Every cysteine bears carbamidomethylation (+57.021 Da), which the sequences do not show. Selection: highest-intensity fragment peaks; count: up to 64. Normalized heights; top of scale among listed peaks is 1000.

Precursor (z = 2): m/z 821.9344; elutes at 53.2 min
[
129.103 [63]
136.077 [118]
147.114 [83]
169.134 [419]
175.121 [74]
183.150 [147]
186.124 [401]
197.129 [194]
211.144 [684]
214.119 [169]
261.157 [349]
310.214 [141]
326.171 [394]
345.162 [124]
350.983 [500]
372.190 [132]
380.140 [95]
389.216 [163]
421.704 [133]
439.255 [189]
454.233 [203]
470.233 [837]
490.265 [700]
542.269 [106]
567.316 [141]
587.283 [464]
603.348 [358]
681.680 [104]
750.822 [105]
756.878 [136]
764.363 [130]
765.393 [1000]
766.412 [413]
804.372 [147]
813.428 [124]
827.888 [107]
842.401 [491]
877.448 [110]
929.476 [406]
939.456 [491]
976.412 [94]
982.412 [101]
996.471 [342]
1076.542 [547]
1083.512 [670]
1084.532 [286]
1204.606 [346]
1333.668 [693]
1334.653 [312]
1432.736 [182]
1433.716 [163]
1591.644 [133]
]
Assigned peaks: 147.114 (y1 +K); 261.157 (y2 +N); 389.216 (y3 +Q); 490.265 (y4 +T); 603.348 (y5 +L); 766.412 (y6 +Y); 929.476 (y7 +Y); 1076.542 (y8 +F); 1204.606 (y9 +Q); 765.393 (y12 2+ +PVE); 211.144 (b2 +LP); 310.214 (b3 +V); 439.255 (b4 +E); 567.316 (b5 +Q); 877.448 (b7 +FY); 129.103 (y1-H2O); 372.190 (y3-NH3); 756.878 (y12-NH3 2+); 183.150 (a2); 813.428 (precursor-NH3 2+); 169.134 (int(PV-CO)); 197.129 (int(PV)); 326.171 (int(PVE)); 454.233 (int(PVEQ)); 764.363 (int(PVEQFY)); 136.077 (imm Y)
Leading candidate: LPVEQFYYLTQNK
Conf.: confident, 99%
Modified residues: none; Precursor mass error: +8.5 ppm; Bond coverage: 12 of 12; Protein: Sperm-associated microtubule inner protein 4 (SPMIP4, Q8N865); Precursor neutral mass: 1641.854 Da; Residues whose order the peaks leave open: none

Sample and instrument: The biological material was derived from Homo sapiens. enzyme=trypsin. These are HCD spectra.